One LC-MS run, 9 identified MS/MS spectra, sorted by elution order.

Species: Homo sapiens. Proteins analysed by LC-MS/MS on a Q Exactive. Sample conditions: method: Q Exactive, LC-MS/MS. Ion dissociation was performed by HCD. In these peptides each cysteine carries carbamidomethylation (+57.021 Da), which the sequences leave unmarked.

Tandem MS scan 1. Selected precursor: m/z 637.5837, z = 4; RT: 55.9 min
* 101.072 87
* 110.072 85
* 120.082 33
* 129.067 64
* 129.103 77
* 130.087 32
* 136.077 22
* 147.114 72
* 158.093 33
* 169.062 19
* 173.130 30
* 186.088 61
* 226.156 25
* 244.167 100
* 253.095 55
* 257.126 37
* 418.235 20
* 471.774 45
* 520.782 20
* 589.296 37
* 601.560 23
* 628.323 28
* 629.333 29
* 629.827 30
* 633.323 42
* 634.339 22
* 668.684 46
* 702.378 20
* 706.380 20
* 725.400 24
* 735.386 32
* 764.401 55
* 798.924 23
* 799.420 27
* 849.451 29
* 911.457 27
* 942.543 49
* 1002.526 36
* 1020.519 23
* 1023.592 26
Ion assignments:
- 101.072: a2
- 110.072: H immonium
- 129.067: b2
- 129.103: y1-H2O
- 130.087: y1-NH3
- 147.114: y1
- 158.093: int(GQ-CO)
- 186.088: int(GQ)
- 226.156: y2-H2O
- 244.167: y2
- 257.126: b3
- 633.323: prec-NH3++++
- 668.684: y20+++
- 706.380: y21+++
- 725.400: y7
- 735.386: y22+++
- 764.401: y23+++
- 798.924: y15++
- 799.420: y15++ 13C
- 911.457: y9
- 1002.526: y20++
Best hit: AGQSSLGGGHVSERTVIADGSLSHPK
How sure: 90%
Alternative assignments: none found
Molecular formula: C106H175N35O38
Stretches of unproven order: A1-G2, G7-V11, S12-I17, A18-D19, G20-H24

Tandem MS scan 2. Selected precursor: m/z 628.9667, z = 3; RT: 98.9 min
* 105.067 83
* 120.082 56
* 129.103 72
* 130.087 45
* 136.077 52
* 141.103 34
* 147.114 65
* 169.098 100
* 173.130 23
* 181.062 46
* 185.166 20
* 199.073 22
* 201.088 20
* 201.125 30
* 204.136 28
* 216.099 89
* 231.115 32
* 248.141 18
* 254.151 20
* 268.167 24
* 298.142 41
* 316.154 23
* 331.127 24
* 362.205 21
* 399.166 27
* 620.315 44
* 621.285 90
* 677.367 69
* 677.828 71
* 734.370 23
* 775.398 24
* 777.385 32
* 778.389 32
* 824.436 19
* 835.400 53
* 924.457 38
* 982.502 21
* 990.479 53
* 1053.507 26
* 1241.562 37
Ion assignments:
- 120.082: F immonium
- 129.103: y1-H2O
- 130.087: y1-NH3
- 147.114: y1
- 173.130: int(SL-CO)
- 199.073: b2-NH3
- 201.125: int(SL)
- 204.136: y2
- 216.099: b2
- 298.142: int(DSL-H2O)
- 316.154: int(DSL)
- 331.127: b3
- 362.205: y4
- 621.285: y12++
- 677.828: y13++
- 734.370: y14++
- 777.385: y8
- 778.389: y8 13C
- 835.400: y16++
- 924.457: y9
- 1053.507: y10
- 1241.562: y12
Best hit: SQDSLLGMEFSGRDASGK
How sure: 99%
Alternative assignments: none found
Molecular formula: C77H125N23O30S
Taxon: Homo sapiens
Stretches of unproven order: S1-Q2, G7-M8, S11-D14, A15-S16

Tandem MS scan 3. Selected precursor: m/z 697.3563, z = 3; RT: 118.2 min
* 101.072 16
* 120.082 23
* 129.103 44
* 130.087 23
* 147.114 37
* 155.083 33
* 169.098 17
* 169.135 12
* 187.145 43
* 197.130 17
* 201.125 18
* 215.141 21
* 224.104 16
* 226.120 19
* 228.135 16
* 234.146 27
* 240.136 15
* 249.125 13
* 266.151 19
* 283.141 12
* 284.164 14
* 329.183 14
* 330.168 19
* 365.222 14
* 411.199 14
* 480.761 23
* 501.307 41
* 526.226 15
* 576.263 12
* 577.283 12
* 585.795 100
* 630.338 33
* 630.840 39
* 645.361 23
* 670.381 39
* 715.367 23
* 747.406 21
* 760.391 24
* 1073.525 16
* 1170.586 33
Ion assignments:
- 101.072: Q immonium
- 129.103: y1-H2O
- 130.087: y1-NH3
- 147.114: y1
- 155.083: int(PG)
- 187.145: a2
- 197.130: b2-H2O
- 201.125: int(TV)
- 215.141: b2
- 226.120: int(PGA)
- 228.135: int(VQ)
- 234.146: y2
- 283.141: int(PGAG)
- 329.183: int(TVQ)
- 330.168: b3
- 411.199: int(PGAGQ)
- 501.307: y5
- 526.226: int(PGAGQD)
- 577.283: y13-NH3++
- 585.795: y13++
- 645.361: y7
- 760.391: y8
- 1073.525: y12
- 1170.586: y13
Best hit: TLDYTVQVPGAGQDGSPGLSK
How sure: 90%
Alternative assignments: none found
Molecular formula: C90H144N24O33
Taxon: Homo sapiens
Stretches of unproven order: T1-L2, Y4-V8, G10-Q13, G15-S16, P17-L19

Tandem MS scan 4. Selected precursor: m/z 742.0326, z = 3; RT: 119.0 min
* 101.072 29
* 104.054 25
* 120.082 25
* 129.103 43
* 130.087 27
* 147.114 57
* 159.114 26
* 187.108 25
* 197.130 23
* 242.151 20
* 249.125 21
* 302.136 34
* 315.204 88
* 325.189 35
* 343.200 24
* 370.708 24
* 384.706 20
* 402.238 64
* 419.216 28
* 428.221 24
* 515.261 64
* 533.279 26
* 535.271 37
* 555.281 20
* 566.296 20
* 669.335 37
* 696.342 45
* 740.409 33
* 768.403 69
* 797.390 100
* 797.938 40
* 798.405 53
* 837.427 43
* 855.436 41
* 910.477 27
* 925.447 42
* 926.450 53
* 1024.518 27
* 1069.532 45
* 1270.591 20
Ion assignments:
- 104.054: M immonium
- 129.103: y1-H2O
- 130.087: y1-NH3
- 147.114: y1
- 159.114: int(VS-CO)
- 187.108: int(VS)
- 302.136: int(SVD)
- 315.204: y3
- 325.189: int(APGV)
- 343.200: int(GVSV)
- 384.706: b8++
- 402.238: y4
- 419.216: b9-H2O++
- 428.221: b9++
- 515.261: b5
- 533.279: y5
- 535.271: b11++
- 555.281: int(PGVSVD)
- 669.335: b7
- 696.342: y6
- 740.409: a8
- 768.403: b8
- 797.390: y7
- 837.427: b9-H2O
- 855.436: b9
- 910.477: y8
- 1024.518: y9
- 1069.532: b11
- 1270.591: y11
Best hit: TERGAPGVSVDMNITYMSPAK
How sure: 99%
Alternative assignments: none found
Molecular formula: C94H154N26O32S2
Taxon: Homo sapiens
Stretches of unproven order: T1-A5, P6-G7, P19-A20

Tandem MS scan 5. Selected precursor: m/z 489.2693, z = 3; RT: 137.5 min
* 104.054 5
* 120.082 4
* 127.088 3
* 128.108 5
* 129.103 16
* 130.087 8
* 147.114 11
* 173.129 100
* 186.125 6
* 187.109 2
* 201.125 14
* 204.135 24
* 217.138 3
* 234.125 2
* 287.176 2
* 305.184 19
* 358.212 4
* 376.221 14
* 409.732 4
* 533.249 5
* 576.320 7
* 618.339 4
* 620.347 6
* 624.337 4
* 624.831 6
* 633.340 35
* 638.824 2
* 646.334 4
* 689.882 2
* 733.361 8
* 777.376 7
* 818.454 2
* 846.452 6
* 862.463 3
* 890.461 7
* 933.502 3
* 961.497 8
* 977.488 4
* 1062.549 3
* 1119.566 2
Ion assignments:
- 104.054: M immonium
- 120.082: F immonium
- 129.103: y1-H2O
- 130.087: y1-NH3
- 147.114: y1
- 173.129: a2
- 186.125: y2-H2O
- 187.109: y2-NH3
- 201.125: b2
- 204.135: y2
- 287.176: a3
- 305.184: y3
- 358.212: y4-H2O
- 376.221: y4
- 533.249: int(NFRD)
- 576.320: y10++
- 618.339: b5
- 620.347: y6
- 624.337: y11-H2O++
- 624.831: y11-NH3++
- 633.340: y11++
- 689.882: y12++
- 733.361: b6
- 818.454: a7
- 846.452: b7
- 977.488: b8
Best hit: SLNFRDIMLATGK
How sure: 99%
Alternative assignments: none found
Molecular formula: C64H108N18O19S
Taxon: Homo sapiens
Stretches of unproven order: F4-R5

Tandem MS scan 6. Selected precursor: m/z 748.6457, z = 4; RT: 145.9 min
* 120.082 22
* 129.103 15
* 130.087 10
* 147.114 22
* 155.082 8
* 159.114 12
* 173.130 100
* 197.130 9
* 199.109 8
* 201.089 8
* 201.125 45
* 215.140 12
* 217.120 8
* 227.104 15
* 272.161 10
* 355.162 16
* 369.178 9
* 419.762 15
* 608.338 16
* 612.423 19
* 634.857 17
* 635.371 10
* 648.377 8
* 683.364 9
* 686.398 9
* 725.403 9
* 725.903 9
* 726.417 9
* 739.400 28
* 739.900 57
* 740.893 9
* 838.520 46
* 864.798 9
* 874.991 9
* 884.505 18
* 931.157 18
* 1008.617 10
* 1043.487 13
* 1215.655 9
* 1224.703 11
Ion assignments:
- 129.103: y1-H2O
- 130.087: y1-NH3
- 147.114: y1
- 173.130: a2
- 197.130: int(PV)
- 199.109: int(PE-CO)
- 201.089: int(AE)
- 201.125: b2
- 227.104: int(PE)
- 272.161: b3
- 355.162: int(PEQ)
- 419.762: y7++
- 612.423: y5
- 648.377: y12++
- 838.520: y7
- 874.991: y16++
- 931.157: y26+++
- 1008.617: y9
- 1224.703: y11
Best hit: SLAEEAARATENPEQVASEGLPEPVLRK
How sure: 90%
Alternative assignments: none found
Molecular formula: C127H211N37O46
Taxon: Homo sapiens
Stretches of unproven order: S1-L2, E4-N12, P13-V16, S18-E19, G20-L21, P22-E23, P24-R27

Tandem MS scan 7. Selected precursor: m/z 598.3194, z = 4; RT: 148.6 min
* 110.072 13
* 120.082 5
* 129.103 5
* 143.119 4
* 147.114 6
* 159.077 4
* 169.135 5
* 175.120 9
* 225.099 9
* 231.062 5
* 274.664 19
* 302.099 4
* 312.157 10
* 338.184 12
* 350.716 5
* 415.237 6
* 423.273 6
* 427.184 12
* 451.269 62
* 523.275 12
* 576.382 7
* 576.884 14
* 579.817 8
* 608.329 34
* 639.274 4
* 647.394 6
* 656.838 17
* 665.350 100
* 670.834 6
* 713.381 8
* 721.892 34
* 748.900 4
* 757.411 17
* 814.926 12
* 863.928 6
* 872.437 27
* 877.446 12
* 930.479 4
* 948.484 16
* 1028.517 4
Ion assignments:
- 110.072: H immonium
- 175.120: y1
- 225.099: b2
- 231.062: int(DD)
- 274.664: b5++
- 302.099: int(DDA)
- 312.157: int(PVD)
- 338.184: b3
- 350.716: y5++
- 415.237: y6++
- 423.273: a4
- 427.184: int(PVDD)
- 451.269: b4
- 523.275: y8++
- 579.817: y9++
- 608.329: y10++
- 647.394: b6
- 656.838: y11-NH3++
- 665.350: y11++
- 713.381: y12-NH3++
- 721.892: y12++
- 748.900: y13-NH3++
- 757.411: y13++
- 814.926: y14++
- 863.928: y15-NH3++
- 872.437: y15++
- 877.446: b8
- 930.479: b9-H2O
- 948.484: b9
- 1028.517: y8-NH3
Best hit: HSLLPVDDAINGLSEEQRQLR
How sure: 99%
Alternative assignments: none found
Molecular formula: C101H168N32O35
Taxon: Homo sapiens
Stretches of unproven order: H1-S2, S14-E15, Q17-L20

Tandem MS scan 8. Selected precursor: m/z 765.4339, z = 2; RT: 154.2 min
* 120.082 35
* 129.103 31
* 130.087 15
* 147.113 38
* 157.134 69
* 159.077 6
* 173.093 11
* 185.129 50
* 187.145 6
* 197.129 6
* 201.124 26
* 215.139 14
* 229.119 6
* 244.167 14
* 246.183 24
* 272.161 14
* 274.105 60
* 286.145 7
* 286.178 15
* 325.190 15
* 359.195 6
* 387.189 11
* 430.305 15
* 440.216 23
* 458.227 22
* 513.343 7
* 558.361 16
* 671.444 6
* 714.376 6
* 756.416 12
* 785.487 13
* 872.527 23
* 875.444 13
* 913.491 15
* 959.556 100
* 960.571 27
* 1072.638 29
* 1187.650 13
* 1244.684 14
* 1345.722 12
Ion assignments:
- 129.103: y1-H2O
- 130.087: y1-NH3
- 147.113: y1
- 157.134: a2
- 159.077: int(TG)
- 185.129: b2
- 187.145: int(LT-CO)
- 197.129: int(LT-H2O)
- 201.124: int(IS)
- 215.139: int(LT)
- 229.119: int(DI)
- 246.183: y2
- 272.161: int(LTG)
- 274.105: int(TGD)
- 286.178: b3
- 325.190: b4-H2O
- 387.189: int(LTGD)
- 430.305: y4
- 440.216: b5-H2O
- 458.227: b5
- 558.361: y5
- 671.444: y6
- 756.416: prec-H2O++
- 785.487: y7
- 872.527: y8
- 959.556: y9
- 1072.638: y10
- 1187.650: y11
- 1244.684: y12
- 1345.722: y13
Best hit: ALTGDISSNIQAIVK
How sure: 99%
Alternative assignments: none found
Molecular formula: C66H116N18O23
Taxon: Homo sapiens
Stretches of unproven order: A1-L2, A12-I13

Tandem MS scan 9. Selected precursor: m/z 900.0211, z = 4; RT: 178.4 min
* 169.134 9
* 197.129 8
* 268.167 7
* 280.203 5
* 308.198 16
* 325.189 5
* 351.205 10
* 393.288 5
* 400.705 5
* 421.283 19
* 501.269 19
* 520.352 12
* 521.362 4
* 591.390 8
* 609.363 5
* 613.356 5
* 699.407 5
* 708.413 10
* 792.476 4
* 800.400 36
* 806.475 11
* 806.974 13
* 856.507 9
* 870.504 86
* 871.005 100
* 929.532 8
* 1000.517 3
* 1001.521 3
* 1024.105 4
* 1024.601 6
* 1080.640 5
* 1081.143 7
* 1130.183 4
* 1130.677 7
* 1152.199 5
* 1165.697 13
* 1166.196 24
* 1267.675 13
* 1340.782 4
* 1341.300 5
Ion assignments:
- 169.134: int(PV-CO)
- 197.129: int(PV)
- 268.167: int(PAV)
- 308.198: int(PPI)
- 325.189: int(PVQ)
- 400.705: y7++
- 421.283: int(PPII)
- 501.269: y4
- 520.352: int(PPIIV)
- 591.390: int(PPIIVA)
- 609.363: b12++
- 699.407: b14-H2O++
- 708.413: b14++
- 800.400: y7
- 806.475: b7
- 870.504: b17++
- 871.005: b17++ 13C
- 929.532: y18++
- 1000.517: y9
- 1001.521: y9 13C
- 1024.105: b20++
- 1024.601: b20++ 13C
- 1080.640: b21++
- 1081.143: b21++ 13C
- 1130.183: b22++
- 1130.677: b22++ 13C
- 1165.697: b23++
- 1166.196: b23++ 13C
- 1267.675: y12
- 1340.782: b27-H2O++
Best hit: REPVRAPAVAVAPTPVQPPIIVAPVATVPAMPQEK
How sure: 90%
Alternative assignments: none found
Molecular formula: C164H274N44O44S
Taxon: Homo sapiens
Stretches of unproven order: R1-P7, A8-A12, P13-T14, P15-Q17, P18-I20, P24-A26, T27-V28, P29-M31, P32-K35